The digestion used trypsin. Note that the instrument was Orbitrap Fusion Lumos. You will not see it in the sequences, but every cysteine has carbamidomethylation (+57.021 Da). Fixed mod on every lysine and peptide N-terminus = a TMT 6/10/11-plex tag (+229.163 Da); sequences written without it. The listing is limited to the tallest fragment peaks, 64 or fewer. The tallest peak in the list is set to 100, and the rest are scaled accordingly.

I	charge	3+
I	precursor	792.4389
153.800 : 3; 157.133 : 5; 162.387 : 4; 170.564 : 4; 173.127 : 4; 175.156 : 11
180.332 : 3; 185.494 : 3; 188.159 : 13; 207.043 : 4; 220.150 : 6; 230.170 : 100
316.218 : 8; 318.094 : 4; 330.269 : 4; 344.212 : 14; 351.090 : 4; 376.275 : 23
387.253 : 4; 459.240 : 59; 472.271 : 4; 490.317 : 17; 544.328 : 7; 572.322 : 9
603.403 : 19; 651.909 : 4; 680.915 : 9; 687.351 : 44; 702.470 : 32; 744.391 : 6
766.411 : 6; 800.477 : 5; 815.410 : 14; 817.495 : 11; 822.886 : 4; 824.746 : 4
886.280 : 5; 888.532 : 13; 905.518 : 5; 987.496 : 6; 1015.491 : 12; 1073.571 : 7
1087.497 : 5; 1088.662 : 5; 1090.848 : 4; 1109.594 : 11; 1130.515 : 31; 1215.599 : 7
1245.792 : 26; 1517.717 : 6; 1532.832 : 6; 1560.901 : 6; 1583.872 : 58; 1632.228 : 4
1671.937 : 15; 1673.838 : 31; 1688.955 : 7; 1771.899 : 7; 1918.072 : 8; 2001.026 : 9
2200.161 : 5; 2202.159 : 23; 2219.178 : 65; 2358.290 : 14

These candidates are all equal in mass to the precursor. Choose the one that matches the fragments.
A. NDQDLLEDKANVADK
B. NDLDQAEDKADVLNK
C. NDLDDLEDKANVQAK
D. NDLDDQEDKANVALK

Option: B; peptide: NDLDQAEDKADVLNK. The b and y ions that match come to 5 for A, 19 for B, 6 for C and 7 for D.

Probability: 99%
Peak assignments:
230.170 intact tag
316.218 a1
344.212 b1
376.275 y1
459.240 b2
490.317 y2
544.328 a3
572.322 b3
603.403 y3
680.915 y8++
687.351 b4
702.470 y4
744.391 b9++
800.477 y5-NH3
815.410 b5
817.495 y5
888.532 y6
987.496 a7
1015.491 b7
1130.515 b8
1245.792 y7
1560.901 y10
1671.937 y11-NH3
1673.838 b11
1688.955 y11